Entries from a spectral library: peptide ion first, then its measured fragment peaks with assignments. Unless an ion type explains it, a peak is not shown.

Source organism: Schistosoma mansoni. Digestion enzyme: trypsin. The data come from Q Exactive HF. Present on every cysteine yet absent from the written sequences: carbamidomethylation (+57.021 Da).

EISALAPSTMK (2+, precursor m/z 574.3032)
84.045 = 6% imm. E-18
84.081 = 8% imm. K-17
86.097 = 100% imm. L/I
102.055 = 8% a1
129.102 = 9% y1-18
130.086 = 4% y1-17
147.113 = 11% y1
157.133 = 3% internal AL-28
159.076 = 3% internal SA
185.128 = 4% internal AL
215.139 = 56% a2
225.123 = 7% b2-18
243.133 = 8% b2
268.129 = 7% internal PST-18
272.160 = 7% internal ISA
278.152 = 2% y2
286.139 = 5% internal PST
312.155 = 15% b3-18
379.200 = 7% y3
383.192 = 9% b4-18
417.182 = 2% internal PSTM
466.234 = 4% y4
545.274 = 4% y5-18
563.284 = 64% y5
616.315 = 4% y6-18
634.321 = 44% y6
747.407 = 25% y7
818.446 = 15% y8
905.475 = 42% y9
Reliability: 99%